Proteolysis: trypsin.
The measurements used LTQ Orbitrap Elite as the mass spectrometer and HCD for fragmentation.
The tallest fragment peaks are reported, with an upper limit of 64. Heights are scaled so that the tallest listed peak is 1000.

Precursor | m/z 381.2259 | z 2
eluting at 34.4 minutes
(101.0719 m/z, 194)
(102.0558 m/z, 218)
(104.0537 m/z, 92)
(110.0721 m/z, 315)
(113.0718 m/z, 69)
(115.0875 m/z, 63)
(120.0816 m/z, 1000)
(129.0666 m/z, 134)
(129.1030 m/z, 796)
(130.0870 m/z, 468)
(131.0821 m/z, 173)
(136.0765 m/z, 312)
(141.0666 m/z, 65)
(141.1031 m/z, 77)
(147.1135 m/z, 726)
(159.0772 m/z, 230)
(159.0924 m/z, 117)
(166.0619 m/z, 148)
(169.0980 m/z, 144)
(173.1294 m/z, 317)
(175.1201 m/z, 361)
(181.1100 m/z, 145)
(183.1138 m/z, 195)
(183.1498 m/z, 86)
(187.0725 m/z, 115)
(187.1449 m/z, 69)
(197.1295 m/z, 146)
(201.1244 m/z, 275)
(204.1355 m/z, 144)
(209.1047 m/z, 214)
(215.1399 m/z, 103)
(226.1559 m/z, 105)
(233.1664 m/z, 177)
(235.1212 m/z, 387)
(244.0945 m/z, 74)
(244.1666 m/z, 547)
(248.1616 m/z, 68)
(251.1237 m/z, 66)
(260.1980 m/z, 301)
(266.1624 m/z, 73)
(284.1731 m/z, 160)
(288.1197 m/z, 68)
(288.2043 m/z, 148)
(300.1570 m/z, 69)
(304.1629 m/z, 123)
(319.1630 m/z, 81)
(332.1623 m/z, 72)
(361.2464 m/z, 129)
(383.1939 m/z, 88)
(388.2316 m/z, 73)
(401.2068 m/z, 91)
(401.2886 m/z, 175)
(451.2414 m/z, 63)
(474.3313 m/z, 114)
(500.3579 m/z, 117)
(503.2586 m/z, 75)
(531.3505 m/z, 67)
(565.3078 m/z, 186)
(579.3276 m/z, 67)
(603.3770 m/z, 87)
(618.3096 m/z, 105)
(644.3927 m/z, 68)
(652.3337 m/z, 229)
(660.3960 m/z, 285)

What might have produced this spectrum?
TGELTLK
Posterior probability: 99%

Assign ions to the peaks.
mz,ion
102.0558,imm E
129.1030,y1-18
130.0870,y1-17
131.0821,a2
141.0666,b2-18
147.1135,y1
159.0772,b2
260.1980,y2
288.1197,b3
300.1570,int(GEL)
361.2464,y3
383.1939,b4-18
401.2068,b4
474.3313,y4
603.3770,y5
660.3960,y6

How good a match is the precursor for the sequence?
Computed m/z 381.2238, giving +5.5 ppm error.

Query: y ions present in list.
y1, y2, y3, y4, y5 and y6.

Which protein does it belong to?
Lysyl-tRNA synthetase (MSK1, A0A1D8PQY7), residues 168 to 174.

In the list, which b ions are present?
b2, b3 and b4.